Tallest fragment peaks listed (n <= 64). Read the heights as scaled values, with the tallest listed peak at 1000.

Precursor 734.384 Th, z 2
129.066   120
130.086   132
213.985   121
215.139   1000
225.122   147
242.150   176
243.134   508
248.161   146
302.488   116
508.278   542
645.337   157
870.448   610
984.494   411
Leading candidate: EILQNPQHPYTK
Certainty: 0.65
Next best: QILENPQHPYTK (0.25)
Different peptides fit this precursor.
Fragment ions for the leading candidate: y1-17 130.086; a2 215.139; b2-18 225.122; int(LQ) 242.150; b2 243.134; y2 248.161; y4 508.278; y5 645.337; y7 870.448; y8 984.494

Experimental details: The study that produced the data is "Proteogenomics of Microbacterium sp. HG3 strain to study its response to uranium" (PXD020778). The sample is from Microbacterium sp. Sample conditions: strain: HG3. The enzyme used for digestion was trypsin. The mass spectrometer used for acquisition was Q Exactive HF.